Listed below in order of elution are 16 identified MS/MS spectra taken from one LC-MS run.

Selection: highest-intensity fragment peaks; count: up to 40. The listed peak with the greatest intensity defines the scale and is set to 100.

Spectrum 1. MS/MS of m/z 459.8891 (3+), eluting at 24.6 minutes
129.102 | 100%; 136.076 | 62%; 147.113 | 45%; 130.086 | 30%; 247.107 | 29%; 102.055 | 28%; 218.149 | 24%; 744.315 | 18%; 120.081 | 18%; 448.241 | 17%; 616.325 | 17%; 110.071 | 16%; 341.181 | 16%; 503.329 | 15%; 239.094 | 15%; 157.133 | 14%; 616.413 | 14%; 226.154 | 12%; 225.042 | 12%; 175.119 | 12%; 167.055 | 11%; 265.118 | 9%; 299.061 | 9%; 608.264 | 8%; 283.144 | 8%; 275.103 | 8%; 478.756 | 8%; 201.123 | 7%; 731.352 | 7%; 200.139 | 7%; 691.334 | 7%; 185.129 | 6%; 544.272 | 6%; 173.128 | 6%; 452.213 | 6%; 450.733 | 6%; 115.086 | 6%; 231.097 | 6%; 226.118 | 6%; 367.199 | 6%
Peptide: EYEPKDPATEAK [99%]
Peaks accounted for: y1-H2O = 129.10 | immonium Y = 136.08 | y1 = 147.11 | y1-NH3 = 130.09 | a1 = 102.06 | y2 = 218.15 | b6-H2O = 744.32 | y4 = 448.24 | y6 = 616.33 | internal-PKD = 341.18 | internal-PK = 226.15 | a2 = 265.12 | b2-H2O = 275.10 | y9++ = 478.76 | y2-NH3 = 201.12 | y7 = 731.35 | y2-H2O = 200.14 | internal-TE = 231.10

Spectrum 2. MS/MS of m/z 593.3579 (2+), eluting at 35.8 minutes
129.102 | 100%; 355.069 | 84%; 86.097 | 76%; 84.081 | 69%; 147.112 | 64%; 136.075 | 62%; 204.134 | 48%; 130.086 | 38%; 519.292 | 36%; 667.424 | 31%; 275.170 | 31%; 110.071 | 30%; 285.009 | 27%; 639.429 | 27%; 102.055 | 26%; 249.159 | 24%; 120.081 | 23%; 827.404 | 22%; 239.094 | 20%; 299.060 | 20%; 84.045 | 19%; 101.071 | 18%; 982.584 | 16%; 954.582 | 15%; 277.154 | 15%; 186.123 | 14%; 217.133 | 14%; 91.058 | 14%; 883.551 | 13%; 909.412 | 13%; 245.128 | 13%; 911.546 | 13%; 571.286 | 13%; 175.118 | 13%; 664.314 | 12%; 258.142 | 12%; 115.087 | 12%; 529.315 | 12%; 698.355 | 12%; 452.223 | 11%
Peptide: RVKPSVPFAGK [90%]
Peaks accounted for: y1-H2O = 129.10 | immonium K-NH3 = 84.08 | y1 = 147.11 | y2 = 204.13 | y1-NH3 = 130.09 | y5 = 519.29 | b6 = 667.42 | y3 = 275.17 | a6 = 639.43 | immonium F = 120.08 | b9 = 982.58 | a9 = 954.58 | y2-H2O = 186.12 | a8 = 883.55 | b8 = 911.55 | y3-NH3 = 258.14

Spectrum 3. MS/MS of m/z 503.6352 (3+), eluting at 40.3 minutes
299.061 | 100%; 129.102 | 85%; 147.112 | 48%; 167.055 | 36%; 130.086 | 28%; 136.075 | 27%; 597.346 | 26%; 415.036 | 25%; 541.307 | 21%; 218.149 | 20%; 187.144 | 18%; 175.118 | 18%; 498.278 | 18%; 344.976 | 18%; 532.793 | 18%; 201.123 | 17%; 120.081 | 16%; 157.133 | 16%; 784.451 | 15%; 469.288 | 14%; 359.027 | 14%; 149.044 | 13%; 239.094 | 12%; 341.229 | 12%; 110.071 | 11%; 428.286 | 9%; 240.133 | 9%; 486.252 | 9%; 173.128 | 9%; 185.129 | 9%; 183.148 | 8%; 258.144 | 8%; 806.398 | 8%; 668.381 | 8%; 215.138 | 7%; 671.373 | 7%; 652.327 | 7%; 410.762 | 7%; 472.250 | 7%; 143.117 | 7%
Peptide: RAIQQKLENPIAK [99%]
Peaks accounted for: y1-H2O = 129.10 | y1 = 147.11 | y1-NH3 = 130.09 | b5 = 597.35 | b9++ = 541.31 | y2 = 218.15 | b9-NH3++ = 532.79 | y2-NH3 = 201.12 | y7 = 784.45 | b4 = 469.29 | b3 = 341.23 | y4 = 428.29 | y12-NH3++ = 668.38 | y6 = 671.37 | b7-H2O++ = 410.76

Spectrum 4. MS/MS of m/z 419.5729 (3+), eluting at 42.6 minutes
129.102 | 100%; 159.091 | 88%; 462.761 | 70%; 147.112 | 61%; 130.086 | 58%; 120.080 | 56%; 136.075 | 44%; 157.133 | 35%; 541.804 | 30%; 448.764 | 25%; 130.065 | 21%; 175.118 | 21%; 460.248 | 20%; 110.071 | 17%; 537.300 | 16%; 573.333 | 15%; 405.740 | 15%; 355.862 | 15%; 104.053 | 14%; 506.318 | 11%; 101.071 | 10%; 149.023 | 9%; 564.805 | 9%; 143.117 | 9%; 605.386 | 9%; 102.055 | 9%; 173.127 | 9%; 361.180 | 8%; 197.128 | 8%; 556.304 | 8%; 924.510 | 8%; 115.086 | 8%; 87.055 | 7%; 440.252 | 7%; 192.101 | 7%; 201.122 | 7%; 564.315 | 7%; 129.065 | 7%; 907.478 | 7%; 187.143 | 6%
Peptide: RRPLVMGNWK [90%]
Peaks accounted for: y1-H2O = 129.10 | immonium W = 159.09 | b8++ = 462.76 | y1 = 147.11 | y1-NH3 = 130.09 | b7++ = 405.74 | immonium M = 104.05 | b4-NH3 = 506.32 | b5-NH3 = 605.39 | b8 = 924.51 | immonium N = 87.06 | b8-NH3 = 907.48

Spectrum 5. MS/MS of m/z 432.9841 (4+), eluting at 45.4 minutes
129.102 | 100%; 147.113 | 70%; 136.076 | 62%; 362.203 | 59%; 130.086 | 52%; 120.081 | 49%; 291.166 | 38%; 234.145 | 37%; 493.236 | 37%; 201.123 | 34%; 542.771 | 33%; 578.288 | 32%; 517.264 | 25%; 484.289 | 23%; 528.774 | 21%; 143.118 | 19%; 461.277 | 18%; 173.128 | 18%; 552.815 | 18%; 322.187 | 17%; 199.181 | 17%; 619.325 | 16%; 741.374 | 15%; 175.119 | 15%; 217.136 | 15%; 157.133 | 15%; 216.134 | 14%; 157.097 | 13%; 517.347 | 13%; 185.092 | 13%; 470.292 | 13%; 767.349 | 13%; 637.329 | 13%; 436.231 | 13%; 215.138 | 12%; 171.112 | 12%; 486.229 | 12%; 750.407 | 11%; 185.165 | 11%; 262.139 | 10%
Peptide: ALHNPAHPM[Oxidation]VAIVAGSK [99%]
Peaks accounted for: y1-H2O = 129.10 | y1 = 147.11 | y4 = 362.20 | y1-NH3 = 130.09 | y3 = 291.17 | y2 = 234.15 | b9++ = 493.24 | b10++ = 542.77 | b11++ = 578.29 | internal-VA-CO = 143.12 | b3 = 322.19 | b7 = 741.37 | a2 = 157.13 | y2-H2O = 216.13 | b4 = 436.23 | internal-VA = 171.11

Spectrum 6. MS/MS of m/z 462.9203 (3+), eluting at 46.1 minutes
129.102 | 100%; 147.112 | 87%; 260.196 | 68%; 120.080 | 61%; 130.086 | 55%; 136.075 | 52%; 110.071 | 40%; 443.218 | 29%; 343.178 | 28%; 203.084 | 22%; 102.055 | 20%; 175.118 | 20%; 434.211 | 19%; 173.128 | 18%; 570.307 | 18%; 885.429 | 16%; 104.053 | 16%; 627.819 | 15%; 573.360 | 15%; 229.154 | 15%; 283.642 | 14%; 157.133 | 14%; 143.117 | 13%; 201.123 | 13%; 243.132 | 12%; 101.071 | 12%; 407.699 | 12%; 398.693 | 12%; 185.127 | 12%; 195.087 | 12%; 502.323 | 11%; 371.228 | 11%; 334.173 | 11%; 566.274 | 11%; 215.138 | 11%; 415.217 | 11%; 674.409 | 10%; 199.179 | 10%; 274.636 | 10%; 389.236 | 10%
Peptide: GHRQSFTAIEIK [99%]
Peaks accounted for: y1-H2O = 129.10 | y1 = 147.11 | y2 = 260.20 | immonium F = 120.08 | y1-NH3 = 130.09 | immonium H = 110.07 | b8++ = 443.22 | immonium E = 102.06 | b8-H2O++ = 434.21 | b8 = 885.43 | y5 = 573.36 | b5++ = 283.64 | internal-AI-CO = 157.13 | internal-IE = 243.13 | immonium Q = 101.07 | b7++ = 407.70 | b7-H2O++ = 398.69 | internal-AI = 185.13 | b2 = 195.09 | y4 = 502.32 | y3-H2O = 371.23 | b5 = 566.27 | internal-IE-CO = 215.14 | internal-TAIE = 415.22 | y6 = 674.41 | b5-H2O++ = 274.64 | y3 = 389.24

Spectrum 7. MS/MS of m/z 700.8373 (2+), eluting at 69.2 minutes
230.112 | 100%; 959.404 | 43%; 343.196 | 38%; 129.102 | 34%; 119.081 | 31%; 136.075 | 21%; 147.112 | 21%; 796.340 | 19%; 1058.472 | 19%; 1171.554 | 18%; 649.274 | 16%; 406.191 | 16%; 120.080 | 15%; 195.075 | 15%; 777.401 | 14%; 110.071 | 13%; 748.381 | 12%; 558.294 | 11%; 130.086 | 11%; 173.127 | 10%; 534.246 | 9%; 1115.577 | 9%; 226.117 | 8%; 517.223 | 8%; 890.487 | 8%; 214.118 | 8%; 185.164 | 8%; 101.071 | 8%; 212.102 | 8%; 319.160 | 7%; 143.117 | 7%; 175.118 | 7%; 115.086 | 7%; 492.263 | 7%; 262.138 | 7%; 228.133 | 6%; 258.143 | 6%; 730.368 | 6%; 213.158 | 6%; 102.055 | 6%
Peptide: TQLVYFDQSGDK [99%]
Peaks accounted for: b2 = 230.11 | y8 = 959.40 | b3 = 343.20 | y1-H2O = 129.10 | immonium Y = 136.08 | y1 = 147.11 | y7 = 796.34 | y9 = 1058.47 | y10 = 1171.55 | y6 = 649.27 | y4 = 406.19 | immonium F = 120.08 | y1-NH3 = 130.09 | y5 = 534.25 | y5-NH3 = 517.22 | internal-LV-CO = 185.16 | immonium Q = 101.07 | b2-H2O = 212.10 | y3 = 319.16 | y2 = 262.14 | internal-LV = 213.16

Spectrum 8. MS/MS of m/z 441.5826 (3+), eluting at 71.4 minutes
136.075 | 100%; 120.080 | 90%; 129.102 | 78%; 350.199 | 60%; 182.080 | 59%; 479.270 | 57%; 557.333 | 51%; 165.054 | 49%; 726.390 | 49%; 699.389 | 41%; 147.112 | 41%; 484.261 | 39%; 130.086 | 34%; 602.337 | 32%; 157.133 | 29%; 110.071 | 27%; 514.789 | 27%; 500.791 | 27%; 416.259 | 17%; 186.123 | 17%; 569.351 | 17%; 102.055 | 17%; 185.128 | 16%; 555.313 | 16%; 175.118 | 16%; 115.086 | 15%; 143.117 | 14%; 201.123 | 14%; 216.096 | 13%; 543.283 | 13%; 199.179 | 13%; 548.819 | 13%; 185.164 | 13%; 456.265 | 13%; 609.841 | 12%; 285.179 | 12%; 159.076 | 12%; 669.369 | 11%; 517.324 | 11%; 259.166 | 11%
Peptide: NVRGGIGFRAIY [99%]
Peaks accounted for: immonium Y = 136.08 | immonium F = 120.08 | y1 = 182.08 | b9++ = 479.27 | y6 = 726.39 | b5 = 484.26 | b10++ = 514.79 | a2 = 186.12 | y10++ = 555.31 | a5 = 456.27 | y5 = 669.37

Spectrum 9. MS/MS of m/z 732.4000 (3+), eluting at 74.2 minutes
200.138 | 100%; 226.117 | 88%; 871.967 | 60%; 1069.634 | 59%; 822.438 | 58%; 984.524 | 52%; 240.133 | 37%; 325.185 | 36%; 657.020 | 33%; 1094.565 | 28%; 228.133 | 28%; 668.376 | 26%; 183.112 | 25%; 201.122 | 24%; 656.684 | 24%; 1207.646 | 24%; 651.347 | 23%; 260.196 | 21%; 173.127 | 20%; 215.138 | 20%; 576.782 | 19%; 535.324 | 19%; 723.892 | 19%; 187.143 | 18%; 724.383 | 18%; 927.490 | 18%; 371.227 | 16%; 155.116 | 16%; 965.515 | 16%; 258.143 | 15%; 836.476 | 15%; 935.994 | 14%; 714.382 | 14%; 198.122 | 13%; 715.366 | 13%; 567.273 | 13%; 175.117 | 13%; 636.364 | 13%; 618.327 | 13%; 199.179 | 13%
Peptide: NLPQVSGQSSQPQVSRELLK [90%]
Peaks accounted for: a2 = 200.14 | internal-PQ = 226.12 | y16++ = 871.97 | y9 = 1069.63 | y15++ = 822.44 | y18++ = 984.52 | b3 = 325.19 | y18+++ iso1 = 657.02 | b2 = 228.13 | y18+++ = 656.68 | y2 = 260.20 | y9++ = 535.32 | y3++ = 187.14 | y17-NH3++ = 927.49 | y17++ = 935.99 | internal-PQ-CO = 198.12

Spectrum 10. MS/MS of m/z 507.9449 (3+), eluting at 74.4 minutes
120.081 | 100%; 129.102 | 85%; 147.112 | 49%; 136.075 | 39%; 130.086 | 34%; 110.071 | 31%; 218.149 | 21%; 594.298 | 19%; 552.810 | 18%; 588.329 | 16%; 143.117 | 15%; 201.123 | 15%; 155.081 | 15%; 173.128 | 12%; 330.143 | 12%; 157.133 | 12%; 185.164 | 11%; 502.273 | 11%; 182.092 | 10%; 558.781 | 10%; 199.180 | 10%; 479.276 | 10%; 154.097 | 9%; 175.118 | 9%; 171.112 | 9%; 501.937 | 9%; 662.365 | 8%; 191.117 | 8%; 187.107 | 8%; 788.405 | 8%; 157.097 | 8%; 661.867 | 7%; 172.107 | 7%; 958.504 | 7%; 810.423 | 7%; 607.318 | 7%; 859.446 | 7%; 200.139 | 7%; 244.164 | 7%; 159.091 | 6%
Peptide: QAFAFLRNEGAVAK [90%]
Peaks accounted for: immonium F = 120.08 | y1-H2O = 129.10 | y1 = 147.11 | y1-NH3 = 130.09 | y2 = 218.15 | b11-H2O++ = 594.30 | y10++ = 552.81 | y11++ = 588.33 | internal-AV-CO = 143.12 | y2-NH3 = 201.12 | b3-NH3 = 330.14 | p-H2O+++ iso1 = 502.27 | b2-H2O = 182.09 | b10-H2O++ = 558.78 | y9++ = 479.28 | internal-AV = 171.11 | p-H2O+++ = 501.94 | y12++ iso1 = 662.37 | y12++ = 661.87 | a2 = 172.11 | y2-H2O = 200.14

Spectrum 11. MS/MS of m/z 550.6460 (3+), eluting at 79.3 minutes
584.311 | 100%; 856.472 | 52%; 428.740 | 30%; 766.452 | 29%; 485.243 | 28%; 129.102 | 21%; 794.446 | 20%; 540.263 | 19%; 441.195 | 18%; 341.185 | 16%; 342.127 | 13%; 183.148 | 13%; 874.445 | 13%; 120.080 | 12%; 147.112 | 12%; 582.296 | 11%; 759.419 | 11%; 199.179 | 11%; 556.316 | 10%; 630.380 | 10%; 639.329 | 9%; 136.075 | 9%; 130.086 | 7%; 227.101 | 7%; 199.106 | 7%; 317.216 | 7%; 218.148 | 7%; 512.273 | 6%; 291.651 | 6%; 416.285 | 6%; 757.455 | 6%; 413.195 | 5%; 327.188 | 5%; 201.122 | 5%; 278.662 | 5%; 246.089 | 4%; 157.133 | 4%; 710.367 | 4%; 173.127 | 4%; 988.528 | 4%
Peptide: ARGAEVPIPEDVVVAK [99%]
Peaks accounted for: b6 = 584.31 | y8 = 856.47 | y8++ = 428.74 | a8 = 766.45 | b5 = 485.24 | y1-H2O = 129.10 | b8 = 794.45 | internal-PEDVV = 540.26 | internal-PEDV = 441.20 | b7++ = 341.19 | internal-PED = 342.13 | y1 = 147.11 | y7 = 759.42 | a6 = 556.32 | y6 = 630.38 | internal-PEDVVV = 639.33 | y1-NH3 = 130.09 | internal-PE = 227.10 | internal-PE-CO = 199.11 | y3 = 317.22 | y2 = 218.15 | y4 = 416.29 | y2-NH3 = 201.12

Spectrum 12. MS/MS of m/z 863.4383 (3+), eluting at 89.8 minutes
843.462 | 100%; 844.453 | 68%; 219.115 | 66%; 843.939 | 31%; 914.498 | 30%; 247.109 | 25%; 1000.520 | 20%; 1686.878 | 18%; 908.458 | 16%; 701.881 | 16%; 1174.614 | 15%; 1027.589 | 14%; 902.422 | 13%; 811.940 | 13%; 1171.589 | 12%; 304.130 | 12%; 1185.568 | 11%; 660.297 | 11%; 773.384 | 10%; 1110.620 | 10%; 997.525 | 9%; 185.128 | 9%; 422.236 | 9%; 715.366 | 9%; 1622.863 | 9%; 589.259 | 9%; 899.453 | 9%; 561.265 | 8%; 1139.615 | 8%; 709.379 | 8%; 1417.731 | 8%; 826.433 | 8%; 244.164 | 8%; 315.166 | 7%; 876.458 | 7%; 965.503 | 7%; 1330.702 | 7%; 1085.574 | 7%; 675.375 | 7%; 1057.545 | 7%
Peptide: M[Oxidation]VGDGIAIEPTASGVM[Oxidation]LAPASGRVEK [99%]
Peaks accounted for: y8 = 843.46 | a2 = 219.12 | y17++ = 843.94 | y9 = 914.50 | b2 = 247.11 | y20++ = 1000.52 | y17 = 1686.88 | y18++ = 908.46 | y11 = 1174.61 | y10 = 1027.59 | b9 = 902.42 | y17-CH4SO++ = 811.94 | y24++ = 1171.59 | b3 = 304.13 | b7 = 660.30 | b8 = 773.38 | y11-CH4SO = 1110.62 | internal-IA = 185.13 | y8++ = 422.24 | y17-CH4SO = 1622.86 | b6 = 589.26 | y18-H2O++ = 899.45 | a6 = 561.27 | y14++ = 709.38 | y14 = 1417.73 | y8-NH3 = 826.43 | internal-ASGV = 315.17 | y18-CH4SO++ = 876.46 | y13 = 1330.70 | y22++ = 1085.57 | y6 = 675.38

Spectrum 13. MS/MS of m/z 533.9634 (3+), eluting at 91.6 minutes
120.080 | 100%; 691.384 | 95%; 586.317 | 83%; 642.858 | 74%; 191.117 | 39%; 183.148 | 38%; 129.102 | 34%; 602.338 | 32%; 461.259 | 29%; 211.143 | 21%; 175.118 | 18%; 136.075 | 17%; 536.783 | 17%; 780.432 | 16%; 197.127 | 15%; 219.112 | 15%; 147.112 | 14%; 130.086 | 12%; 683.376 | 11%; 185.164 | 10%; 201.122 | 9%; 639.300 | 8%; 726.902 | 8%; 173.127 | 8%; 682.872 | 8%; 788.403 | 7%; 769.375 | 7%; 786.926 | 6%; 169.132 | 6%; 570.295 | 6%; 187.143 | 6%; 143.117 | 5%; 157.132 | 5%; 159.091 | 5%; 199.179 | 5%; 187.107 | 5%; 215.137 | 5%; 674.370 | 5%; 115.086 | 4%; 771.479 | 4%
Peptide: FAPLVQRADWLQR [99%]
Peaks accounted for: immonium F = 120.08 | y11++ = 691.38 | y9++ = 586.32 | y10++ = 642.86 | a2 = 191.12 | internal-PL-CO = 183.15 | y4 = 602.34 | y11+++ = 461.26 | internal-PL = 211.14 | y1 = 175.12 | y8++ = 536.78 | b2 = 219.11 | y11-NH3++ iso1 = 683.38 | y12++ = 726.90 | y11-NH3++ = 682.87 | y6 = 788.40 | immonium W = 159.09

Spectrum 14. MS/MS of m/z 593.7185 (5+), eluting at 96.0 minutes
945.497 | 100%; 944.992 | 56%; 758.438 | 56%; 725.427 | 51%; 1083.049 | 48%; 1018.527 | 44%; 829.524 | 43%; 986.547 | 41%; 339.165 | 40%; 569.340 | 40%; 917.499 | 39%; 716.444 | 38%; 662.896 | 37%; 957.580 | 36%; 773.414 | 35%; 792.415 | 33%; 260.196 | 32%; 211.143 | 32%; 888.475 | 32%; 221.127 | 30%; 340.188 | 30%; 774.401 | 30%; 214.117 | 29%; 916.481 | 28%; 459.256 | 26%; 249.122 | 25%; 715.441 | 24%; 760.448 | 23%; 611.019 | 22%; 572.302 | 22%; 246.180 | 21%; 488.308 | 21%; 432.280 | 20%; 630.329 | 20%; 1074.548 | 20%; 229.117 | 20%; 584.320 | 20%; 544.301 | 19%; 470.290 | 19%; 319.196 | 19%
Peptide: GVFTGKPLEFGGSLARTEATGYGVHLTAK [90%]
Peaks accounted for: y19++ iso1 = 945.50 | y19++ = 944.99 | y7 = 725.43 | y21++ = 1083.05 | y20++ = 1018.53 | y5 = 569.34 | y23+++ = 792.42 | internal-PLE = 340.19 | y18++ = 916.48 | y4 = 432.28 | y19+++ = 630.33 | y3 = 319.20

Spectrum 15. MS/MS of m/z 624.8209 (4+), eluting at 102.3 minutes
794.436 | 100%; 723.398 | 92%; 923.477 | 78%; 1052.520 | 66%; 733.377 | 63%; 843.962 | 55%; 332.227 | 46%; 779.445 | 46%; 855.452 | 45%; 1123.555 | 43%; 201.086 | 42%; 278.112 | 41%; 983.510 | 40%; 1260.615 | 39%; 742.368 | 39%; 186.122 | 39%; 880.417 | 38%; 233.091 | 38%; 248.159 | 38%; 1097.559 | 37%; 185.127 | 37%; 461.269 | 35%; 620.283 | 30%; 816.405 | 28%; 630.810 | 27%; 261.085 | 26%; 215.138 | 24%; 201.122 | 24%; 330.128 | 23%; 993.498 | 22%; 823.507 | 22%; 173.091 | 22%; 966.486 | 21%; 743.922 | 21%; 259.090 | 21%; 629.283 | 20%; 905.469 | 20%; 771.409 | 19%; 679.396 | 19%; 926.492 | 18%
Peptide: YNQLLRIEDDLAEEAVYEGKK [90%]
Peaks accounted for: y7 = 794.44 | y6 = 723.40 | y8 = 923.48 | y9 = 1052.52 | y3 = 332.23 | y10 = 1123.56 | internal-AE = 201.09 | b2 = 278.11 | b10 = 1260.62 | internal-GK = 186.12 | internal-LA = 185.13 | y4 = 461.27 | b10++ = 630.81 | b2-NH3 = 261.09 | internal-AEE = 330.13 | internal-AE-CO = 173.09 | internal-EE = 259.09 | y8-H2O = 905.47 | b6-NH3 = 771.41

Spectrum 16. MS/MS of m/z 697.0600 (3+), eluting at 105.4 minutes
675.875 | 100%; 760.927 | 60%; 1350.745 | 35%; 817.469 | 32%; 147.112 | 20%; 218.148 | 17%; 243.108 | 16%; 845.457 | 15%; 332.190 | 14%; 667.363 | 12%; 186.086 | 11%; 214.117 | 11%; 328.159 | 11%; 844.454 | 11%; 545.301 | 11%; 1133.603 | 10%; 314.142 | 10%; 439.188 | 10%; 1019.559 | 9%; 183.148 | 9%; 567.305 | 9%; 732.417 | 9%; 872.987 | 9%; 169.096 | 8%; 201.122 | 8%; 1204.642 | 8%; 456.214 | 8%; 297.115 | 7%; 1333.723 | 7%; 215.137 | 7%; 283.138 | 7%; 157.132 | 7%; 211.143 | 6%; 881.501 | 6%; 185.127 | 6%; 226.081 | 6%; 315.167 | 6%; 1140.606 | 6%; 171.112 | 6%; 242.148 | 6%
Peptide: AAANQLGIPLYRYLGGVNAK [99%]
Peaks accounted for: y12++ = 675.88 | y14++ = 760.93 | y12 = 1350.75 | y15++ = 817.47 | y1 = 147.11 | y2 = 218.15 | internal-NQ = 243.11 | y3 = 332.19 | y12-NH3++ = 667.36 | internal-AN = 186.09 | b3 = 214.12 | b4 = 328.16 | y6 = 545.30 | internal-ANQ = 314.14 | b5-NH3 = 439.19 | internal-IP-CO = 183.15 | y13++ = 732.42 | y16-NH3++ = 872.99 | y2-NH3 = 201.12 | b5 = 456.21 | y12-NH3 = 1333.72 | internal-IP = 211.14 | y16++ = 881.50 | y3-NH3 = 315.17 | y10 = 1140.61 | internal-LG = 171.11 | internal-QL = 242.15

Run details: Proteins were cut into peptides with trypsin. Instrument: Q Exactive Plus (fragmentation by HCD).